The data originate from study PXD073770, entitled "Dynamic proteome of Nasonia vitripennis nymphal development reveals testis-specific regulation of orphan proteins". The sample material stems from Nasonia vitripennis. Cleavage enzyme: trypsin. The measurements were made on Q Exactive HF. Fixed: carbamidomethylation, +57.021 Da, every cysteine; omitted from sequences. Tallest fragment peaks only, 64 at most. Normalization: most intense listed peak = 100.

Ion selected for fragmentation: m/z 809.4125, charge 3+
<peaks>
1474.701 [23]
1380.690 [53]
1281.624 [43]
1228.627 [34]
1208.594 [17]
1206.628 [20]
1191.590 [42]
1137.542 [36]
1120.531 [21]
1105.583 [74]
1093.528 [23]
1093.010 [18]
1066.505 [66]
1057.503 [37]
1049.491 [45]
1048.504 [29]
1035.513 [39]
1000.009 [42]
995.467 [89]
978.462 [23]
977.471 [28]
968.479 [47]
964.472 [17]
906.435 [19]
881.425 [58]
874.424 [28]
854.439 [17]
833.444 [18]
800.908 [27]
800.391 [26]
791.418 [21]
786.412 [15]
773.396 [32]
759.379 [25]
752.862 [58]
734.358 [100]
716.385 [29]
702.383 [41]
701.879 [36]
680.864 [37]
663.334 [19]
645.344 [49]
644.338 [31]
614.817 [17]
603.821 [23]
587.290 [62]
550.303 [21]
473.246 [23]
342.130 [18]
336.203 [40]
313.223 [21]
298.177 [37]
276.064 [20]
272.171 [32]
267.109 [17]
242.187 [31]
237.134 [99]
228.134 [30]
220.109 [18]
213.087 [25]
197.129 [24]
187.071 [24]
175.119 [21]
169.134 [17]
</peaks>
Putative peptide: LKAPPSHTVTADAAANFFNSNPR
Confidence: high, 99%
Elemental formula: C107H164N32O33 | Theoretical neutral mass: 2425.2139 Da | Bond coverage: 11 of 22 | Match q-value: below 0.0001 | Protein match: Circadian clock-controlled protein (100114918, A0A7M7G8G3) | Position in protein: 189-211 | Order taken from the database: L1-K2, P4-A13, S20-N21
Peak identities: 175.119 y1 +R, 272.171 y2 +P, 473.246 y4 +SN, 587.290 y5 +N, 734.358 y6 +F, 881.425 y7 +F, 995.467 y8 +N, 1066.505 y9 +A, 1137.542 y10 +A, 1057.503 y20(2+), 242.187 b2 +LK, 313.223 b3 +A, 645.344 b13(2+), 680.864 b14(2+) +A, 716.385 b15(2+) +A, 773.396 b16(2+) +N, 197.129 b4-NH3(2+), 968.479 b19-H2O(2+), 187.071 AD internal